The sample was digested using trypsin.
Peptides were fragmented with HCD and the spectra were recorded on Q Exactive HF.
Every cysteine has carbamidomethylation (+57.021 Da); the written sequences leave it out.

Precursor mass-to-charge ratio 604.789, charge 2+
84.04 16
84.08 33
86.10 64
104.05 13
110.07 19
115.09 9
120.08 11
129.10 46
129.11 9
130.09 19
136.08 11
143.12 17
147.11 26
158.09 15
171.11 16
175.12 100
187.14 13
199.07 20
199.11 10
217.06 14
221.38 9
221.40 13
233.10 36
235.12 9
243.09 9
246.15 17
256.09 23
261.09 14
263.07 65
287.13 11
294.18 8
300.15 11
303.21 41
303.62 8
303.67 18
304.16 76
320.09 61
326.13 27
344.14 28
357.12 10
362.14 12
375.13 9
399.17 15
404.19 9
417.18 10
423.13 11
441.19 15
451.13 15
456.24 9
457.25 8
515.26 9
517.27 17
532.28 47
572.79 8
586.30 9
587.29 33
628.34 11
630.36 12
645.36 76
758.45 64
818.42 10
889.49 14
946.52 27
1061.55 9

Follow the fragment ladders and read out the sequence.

A neutral mass of 1207.563 Da follows from the precursor at m/z 604.789 with charge 2+.

y series, reading in from the C-terminus, initial value water plus a proton (19.018):
y1 147.11: +128.09 = K
y2 303.21: +156.10 = R
y4 532.28: +229.07 = tentatively D + N, order unknown
y5 645.36: +113.08 = L/I
y6 758.45: +113.09 = L/I
y7 889.49: +131.04 = M
y8 946.52: +57.03 = G
Going from the last y ion to the whole peptide (MH+): 262.05 = tentatively D + M(+15.99), order unknown

Take a proton (1.007) as the start and read the b series from the N-terminus:
b2 263.07: +262.06 = tentatively D + M(+15.99), or M + M, order unknown
b3 320.09: +57.02 = G
b4 451.13: +131.04 = M

Together the steps give (262.06 Da)GMLL(229.07 Da)RK, with each open stretch written as its mass. Read L as L or I.

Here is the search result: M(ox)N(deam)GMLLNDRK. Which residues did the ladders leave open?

The gap of 262.06 is M(ox)N(deam), calculated 262.062.
The gap of 229.07 is ND, calculated 229.070.
Calculated mass 1207.569 Da; observed 1207.563 Da.

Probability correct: 99%
Identified fragments:
84.08,immonium K-NH3
86.10,immonium L/I
104.05,immonium M
129.10,y1-H2O+
129.11,immonium R
130.09,y1-NH3+
147.11,y1+
199.07,b2-CH4SO+
256.09,b3-CH4SO+
263.07,b2+
303.21,y2+
320.09,b3+
417.18,internal-N(deam)GML
451.13,b4+
515.26,y4-NH3+
532.28,y4+
572.79,p-CH4SO++
628.34,y5-NH3+
645.36,y5+
758.45,y6+
889.49,y7+
946.52,y8+